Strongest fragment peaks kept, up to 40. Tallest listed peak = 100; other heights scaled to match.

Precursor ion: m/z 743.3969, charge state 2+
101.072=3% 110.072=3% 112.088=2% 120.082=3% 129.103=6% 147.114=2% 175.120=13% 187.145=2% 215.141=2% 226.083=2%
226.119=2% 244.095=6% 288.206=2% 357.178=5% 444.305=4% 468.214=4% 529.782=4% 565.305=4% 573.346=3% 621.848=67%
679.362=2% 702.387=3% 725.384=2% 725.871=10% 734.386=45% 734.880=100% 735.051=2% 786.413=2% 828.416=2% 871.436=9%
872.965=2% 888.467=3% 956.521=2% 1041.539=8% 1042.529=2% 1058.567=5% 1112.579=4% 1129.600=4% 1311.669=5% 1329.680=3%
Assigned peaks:
p-NH3^2	734.88
y11^2	621.85
p-H2O^2	734.39
y1	175.12
y7-NH3	871.44
y9-NH3	1041.54
b2	244.10
b3	357.18
y9	1058.57
b12	1311.67
y9^2	529.78
y3	444.31
y10-NH3	1112.58
y10^2	565.31
b5-NH3	468.21
y10	1129.60
y7	888.47
y5	702.39
y4	573.35
a1	101.07
b2-H2O	226.08
immonium R-NH3	112.09
y12^2	679.36
What it could be:
1. QDLAGLGEEELRR [90%]
Modified residues: none; Formula: C61H104N20O23; Monoisotopic mass: 1484.7583 Da; Precursor error: +14.1 ppm; Intensity explained: 86%; Cleavages seen: 9 of 12; Specificity: one end was not made by the enzyme

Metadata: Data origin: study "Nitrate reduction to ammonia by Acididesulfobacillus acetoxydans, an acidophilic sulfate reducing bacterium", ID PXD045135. The sample was sourced from Acididesulfobacillus acetoxydans. Digestion was done with trypsin. Instrument used: Orbitrap Exploris 480. Fragmentation used: HCD.